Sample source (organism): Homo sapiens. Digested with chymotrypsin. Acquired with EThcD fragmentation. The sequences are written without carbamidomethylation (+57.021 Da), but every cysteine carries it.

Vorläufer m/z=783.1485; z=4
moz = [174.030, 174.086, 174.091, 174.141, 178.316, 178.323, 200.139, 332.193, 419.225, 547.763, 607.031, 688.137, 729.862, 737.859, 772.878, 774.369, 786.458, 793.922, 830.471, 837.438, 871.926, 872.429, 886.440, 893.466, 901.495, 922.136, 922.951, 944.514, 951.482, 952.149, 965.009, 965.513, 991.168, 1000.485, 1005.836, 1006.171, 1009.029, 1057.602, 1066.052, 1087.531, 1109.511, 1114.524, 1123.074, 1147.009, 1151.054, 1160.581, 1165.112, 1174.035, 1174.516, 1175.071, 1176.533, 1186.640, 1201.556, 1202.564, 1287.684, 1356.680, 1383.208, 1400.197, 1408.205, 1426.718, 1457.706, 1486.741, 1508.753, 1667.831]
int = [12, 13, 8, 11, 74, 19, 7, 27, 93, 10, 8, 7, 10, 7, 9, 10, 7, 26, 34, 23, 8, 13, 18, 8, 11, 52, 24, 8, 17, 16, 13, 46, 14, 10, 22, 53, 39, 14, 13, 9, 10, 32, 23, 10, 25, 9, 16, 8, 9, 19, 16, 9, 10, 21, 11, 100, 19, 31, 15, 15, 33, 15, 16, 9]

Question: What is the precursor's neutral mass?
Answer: The calculation (m/z − 1.00728) × 4 returns 3128.565 Da.

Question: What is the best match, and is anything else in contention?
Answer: KADSSPVKAGVETTTPSKQSNNKYAASSYL
Certainty: 99%

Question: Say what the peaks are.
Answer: y7 at 774.369, y27++ at 1408.205, z8 at 886.440, z9 at 1000.485, z10 at 1114.524, z11 at 1201.556, z13 at 1457.706, z14++ at 772.878, z16++ at 871.926, z22++ at 1151.054, z26++ at 1356.680, z27++ at 1400.197, b2 at 200.139, c3 at 332.193, c4 at 419.225, c8 at 830.471, c11 at 1057.602, c12 at 1186.640, c13 at 1287.684, c16++ at 793.922, c17++ at 837.438, c19++ at 965.513, c20++ at 1009.029, c21++ at 1066.052, c22++ at 1123.074, c26+++ at 893.466, c27++ at 1383.208, c28++ at 1426.718, c28+++ at 951.482, c29+++ at 1005.836, z11+H at 1202.564, z16++ isotope at 872.429, c29+++ isotope at 1006.171

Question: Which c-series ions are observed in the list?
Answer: c3, c4, c8, c11, c12, c13, c16, c17, c19, c20, c21, c22, c26, c27, c28 and c29.